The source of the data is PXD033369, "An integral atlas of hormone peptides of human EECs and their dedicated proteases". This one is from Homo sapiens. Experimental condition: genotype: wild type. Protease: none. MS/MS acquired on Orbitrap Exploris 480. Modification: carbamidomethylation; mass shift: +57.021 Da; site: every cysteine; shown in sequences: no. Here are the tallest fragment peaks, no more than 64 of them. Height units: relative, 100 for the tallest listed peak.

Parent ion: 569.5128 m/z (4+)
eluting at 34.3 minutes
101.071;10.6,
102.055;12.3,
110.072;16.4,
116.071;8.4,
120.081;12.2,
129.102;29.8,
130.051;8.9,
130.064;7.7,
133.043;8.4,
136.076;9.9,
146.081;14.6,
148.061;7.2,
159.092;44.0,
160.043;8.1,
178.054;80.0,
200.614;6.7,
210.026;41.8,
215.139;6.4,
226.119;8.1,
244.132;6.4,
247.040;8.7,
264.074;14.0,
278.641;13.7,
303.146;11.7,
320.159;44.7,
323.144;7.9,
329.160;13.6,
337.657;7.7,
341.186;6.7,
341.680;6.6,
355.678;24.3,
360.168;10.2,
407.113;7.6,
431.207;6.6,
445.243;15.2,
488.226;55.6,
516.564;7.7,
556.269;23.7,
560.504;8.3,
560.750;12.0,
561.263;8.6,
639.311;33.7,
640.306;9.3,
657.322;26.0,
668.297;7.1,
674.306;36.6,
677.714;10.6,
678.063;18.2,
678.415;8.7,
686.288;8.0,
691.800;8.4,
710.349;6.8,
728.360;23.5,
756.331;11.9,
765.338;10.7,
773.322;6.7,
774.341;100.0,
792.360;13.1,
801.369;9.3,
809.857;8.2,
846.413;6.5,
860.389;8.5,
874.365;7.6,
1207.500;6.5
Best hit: KDSPQTAPDKGQCSTWGAGHF
Probability: 0.99
Modified residues: only the fixed ones | Chemical formula: C97H143N29O33S | Theoretical neutral mass: 2274.0124 Da | Share of listed intensity explained: 59% | Protein match: Mucin-6 (MUC6, Q6W4X9) | Species: Homo sapiens | Residues the ladder does not order: K1-D2, S3-Q5, P8-D9, G11-T15, H20-F21
Assigned peaks:
774.34	y14++
488.23	y5+
320.16	b6-H2O++
159.09	imm W
674.31	y6+
639.31	b6-H2O+
657.32	b6+
355.68	b7-H2O++
556.27	b5+
728.36	b7+
110.07	imm H
278.64	b5++
792.36	b15-H2O++
120.08	imm F
303.15	y2+
765.34	y14-H2O++
101.07	imm Q
360.17	y3+
801.37	b15++
860.39	y16++
133.04	imm C(cam)
809.86	y15++
226.12	b2-H2O+
323.14	int(GAGH)
337.66	y6++
516.56	y14+++
668.30	y12++
710.35	b7-H2O+
341.19	int(PDK)
431.21	y4+
1207.50	y11+
244.13	b2+